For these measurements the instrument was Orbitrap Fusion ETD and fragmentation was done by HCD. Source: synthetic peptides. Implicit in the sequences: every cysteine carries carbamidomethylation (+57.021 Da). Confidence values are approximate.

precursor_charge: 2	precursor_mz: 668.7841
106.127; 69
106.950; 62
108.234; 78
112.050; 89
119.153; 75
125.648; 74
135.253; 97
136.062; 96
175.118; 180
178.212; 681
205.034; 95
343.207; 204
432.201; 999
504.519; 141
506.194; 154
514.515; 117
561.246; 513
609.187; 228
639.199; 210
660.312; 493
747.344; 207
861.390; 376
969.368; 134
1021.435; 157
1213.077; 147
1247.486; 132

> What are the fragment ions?
175.118  y1
432.201  y3
561.246  y4
660.312  y5
747.344  y6
861.390  y7

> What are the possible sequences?
VSECNSVEPCR, probability 0.99

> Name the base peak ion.
That peak, m/z 432.201, is y3: the last 3 residues (PCR), charge 1+.

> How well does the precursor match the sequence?
Theory gives m/z 668.7846; the error is then -0.8 ppm.

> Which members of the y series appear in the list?
y1, y3, y4, y5, y6 and y7.

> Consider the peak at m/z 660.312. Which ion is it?
The annotation at m/z 660.312 is y5, which stands for the last 5 residues (VEPCR), charge 1+.